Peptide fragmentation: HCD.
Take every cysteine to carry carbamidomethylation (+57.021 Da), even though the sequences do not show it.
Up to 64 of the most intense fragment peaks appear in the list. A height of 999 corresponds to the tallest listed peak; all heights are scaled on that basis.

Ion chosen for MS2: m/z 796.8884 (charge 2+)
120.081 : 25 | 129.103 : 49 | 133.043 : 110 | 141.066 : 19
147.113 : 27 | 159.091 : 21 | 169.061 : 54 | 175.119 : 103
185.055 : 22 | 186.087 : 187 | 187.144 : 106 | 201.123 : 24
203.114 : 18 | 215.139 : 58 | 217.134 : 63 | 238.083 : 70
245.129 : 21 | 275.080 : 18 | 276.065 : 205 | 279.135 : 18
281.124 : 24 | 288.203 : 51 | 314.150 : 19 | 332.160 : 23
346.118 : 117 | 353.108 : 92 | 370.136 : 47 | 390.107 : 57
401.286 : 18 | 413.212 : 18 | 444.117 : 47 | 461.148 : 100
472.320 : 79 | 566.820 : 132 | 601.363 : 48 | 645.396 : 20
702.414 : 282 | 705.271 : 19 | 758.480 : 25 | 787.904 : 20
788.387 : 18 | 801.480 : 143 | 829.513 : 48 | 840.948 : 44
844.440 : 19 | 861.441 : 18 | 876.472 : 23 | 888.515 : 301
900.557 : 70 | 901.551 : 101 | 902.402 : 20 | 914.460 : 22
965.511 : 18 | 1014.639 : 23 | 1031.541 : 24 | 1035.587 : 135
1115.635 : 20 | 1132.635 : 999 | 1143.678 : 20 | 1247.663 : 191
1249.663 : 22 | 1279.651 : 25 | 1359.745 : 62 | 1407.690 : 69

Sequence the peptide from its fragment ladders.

The precursor ion (m/z 796.8884, charge 2+) has a neutral mass of 1591.762 Da.

y-ion ladder, read starting at the C-terminus, from H2O plus a proton (19.018):
y1 175.119: +156.101 = R
y2 288.203: +113.084 = L/I
y3 401.286: +113.083 = L/I
y4 472.320: +71.034 = A
y5 601.363: +129.043 = E
y6 702.414: +101.051 = T
y7 801.480: +99.066 = V
y8 888.515: +87.035 = S
y9 1035.587: +147.072 = F
y10 1132.635: +97.048 = P
y11 1247.663: +115.028 = D
y12 1407.690: +160.027 = C(+57.02)
Remainder from the last y ion to MH+: 185.08 = a gap that may be A + N, or G + Q (this step gives no order)

We read the b series from the N-terminus, starting from a proton (1.007):
b2 186.087: +185.080 = a gap that may be A + N, or G + Q (this step gives no order)
b3 346.118: +160.031 = C(+57.02)
b4 461.148: +115.030 = D
b6 705.271: +244.123 = a gap that may be F + P, or L/I + M (this step gives no order)

Combined: <185.080>CDPFSVTEALLR. These steps give only the mass of each gap. Each L may be isoleucine.

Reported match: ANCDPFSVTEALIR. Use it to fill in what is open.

185.080 Da is AN, whose residues add up to 185.080.
The peptide's calculated mass is 1591.766 Da.

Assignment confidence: very strong
Explained peaks:
175.119  y1
288.203  y2
401.286  y3
472.320  y4
601.363  y5
702.414  y6
801.480  y7
888.515  y8
1035.587  y9
1132.635  y10
566.820  y10++
1247.663  y11
1407.690  y12
186.087  b2
346.118  b3
461.148  b4
705.271  b6
169.061  b2-NH3
444.117  b4-NH3
201.123  VT internal
217.134  PF-CO internal
245.129  PF internal
275.080  NC internal
276.065  CD internal
314.150  PFS-H2O internal
332.160  PFS internal
390.107  NCD internal
120.081  imm. F
133.043  imm. C(cam)